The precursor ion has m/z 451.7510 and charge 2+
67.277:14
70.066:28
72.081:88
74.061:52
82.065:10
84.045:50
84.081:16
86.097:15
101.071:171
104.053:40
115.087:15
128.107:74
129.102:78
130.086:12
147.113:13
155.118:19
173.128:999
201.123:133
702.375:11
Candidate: TVAADQGIK - fairly confident, 90%
Error: +0.6 ppm; Bonds covered: 2 of 8; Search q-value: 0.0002; Taxon: Priestia megaterium; Measured neutral mass: 901.487 Da; Residues the ladder does not order: T1-V2, A3-I8
Peaks accounted for:
67.277:14 = unassigned
70.066:28 = unassigned
72.081:88 = Imm-V
74.061:52 = a1
82.065:10 = unassigned
84.045:50 = Imm-Q-NH3
84.081:16 = Imm-K-NH3
86.097:15 = Imm-L/I
101.071:171 = Imm-Q
104.053:40 = unassigned
115.087:15 = unassigned
128.107:74 = unassigned
129.102:78 = y1-H2O
130.086:12 = y1-NH3
147.113:13 = y1
155.118:19 = unassigned
173.128:999 = a2
201.123:133 = b2
702.375:11 = y7

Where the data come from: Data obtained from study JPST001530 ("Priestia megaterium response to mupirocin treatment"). The sample was prepared from Priestia megaterium NBRC 15308 = ATCC 14581. The sample: strain: NBRC 15308 (ATCC 14581). Proteins were cut into peptides with trypsin. Measured on Q Exactive.